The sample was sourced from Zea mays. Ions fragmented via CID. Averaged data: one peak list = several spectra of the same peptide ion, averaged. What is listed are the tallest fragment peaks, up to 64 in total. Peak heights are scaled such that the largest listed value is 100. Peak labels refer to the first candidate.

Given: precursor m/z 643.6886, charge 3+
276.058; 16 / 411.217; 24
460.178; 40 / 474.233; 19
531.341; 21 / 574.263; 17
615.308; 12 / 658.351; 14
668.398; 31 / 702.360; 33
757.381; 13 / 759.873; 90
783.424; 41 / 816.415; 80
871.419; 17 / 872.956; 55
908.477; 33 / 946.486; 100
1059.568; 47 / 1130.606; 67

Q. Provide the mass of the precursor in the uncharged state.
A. The value is 1928.044 Da, the product of (m/z − 1.00728) and 3.

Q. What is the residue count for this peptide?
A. It contains 17 residues.

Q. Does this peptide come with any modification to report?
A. Yep: carbamidomethylation on C6.

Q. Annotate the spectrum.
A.
ion	m/z
internal DC(cam)	276.06
internal DC(cam)IA	460.18
y5	531.34
y6	668.40
y12²⁺	702.36
y13²⁺	759.87
y7	783.42
y14²⁺	816.42
y15²⁺	872.96
y16²⁺	908.48
y8	946.49
y9	1059.57
y10	1130.61

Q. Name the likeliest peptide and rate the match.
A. LALLDC(cam)IAIYDHSLAIK
Assignment confidence: 99%

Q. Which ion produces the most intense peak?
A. mz=946.486; ion=y8; description=the last 8 residues (YDHSLAIK), charge 1+

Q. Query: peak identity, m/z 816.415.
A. m/z 816.415 is assigned as y14²⁺, that is, the last 14 residues (LDCIAIYDHSLAIK), charge 2+.

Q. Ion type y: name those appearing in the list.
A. y5, y6, y7, y8, y9, y10, y12, y13, y14, y15 and y16.